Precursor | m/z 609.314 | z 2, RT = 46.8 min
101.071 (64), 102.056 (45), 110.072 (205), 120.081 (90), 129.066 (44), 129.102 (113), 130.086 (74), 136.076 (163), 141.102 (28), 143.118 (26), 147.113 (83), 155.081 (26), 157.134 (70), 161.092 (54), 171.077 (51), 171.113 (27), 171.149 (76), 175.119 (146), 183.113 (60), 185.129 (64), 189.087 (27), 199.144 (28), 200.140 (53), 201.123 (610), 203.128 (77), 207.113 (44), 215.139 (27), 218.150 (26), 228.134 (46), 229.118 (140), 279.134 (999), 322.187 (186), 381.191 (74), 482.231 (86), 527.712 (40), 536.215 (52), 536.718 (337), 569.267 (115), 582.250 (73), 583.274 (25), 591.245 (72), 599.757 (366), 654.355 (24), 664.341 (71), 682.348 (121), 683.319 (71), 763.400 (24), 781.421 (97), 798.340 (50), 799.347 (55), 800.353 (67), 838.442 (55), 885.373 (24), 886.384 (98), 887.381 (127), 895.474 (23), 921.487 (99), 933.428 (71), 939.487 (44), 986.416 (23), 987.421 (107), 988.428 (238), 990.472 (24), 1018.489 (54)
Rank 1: TTAAHSLVGTPY - 0.98
Mods: none
Formula: C54H84N14O18
Calculated monoisotopic mass: 1216.6088 Da
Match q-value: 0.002
Specificity: one end was not made by the enzyme
Peak identities:
- y(2)+, 279.134
- b(5)+, 482.231
- b(6)+, 569.267
- b(7)+, 682.348
- b(8)+, 781.421
- b(9)+, 838.442
- b(10)+, 939.487
- b(7)-H2O+, 664.341
- b(8)-H2O+, 763.400
- b(10)-H2O+, 921.487
- a(7)+, 654.355
- H immonium, 110.072
- Y immonium, 136.076

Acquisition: Species sampled: Homo sapiens. Frozen tumor tissue digested with trypsin; label-free nanoLC-MS/MS on Ultimate 3000 RSLC with EASY-Spray C18 50 cm column coupled to Q Exactive Plus, data-dependent top-15 HCD acquisition. Sample conditions: material: tumor tissue; clinical group: adamantinomatous craniopharyngioma. The proteins were cleaved with trypsin. Acquired on Q Exactive Plus with HCD.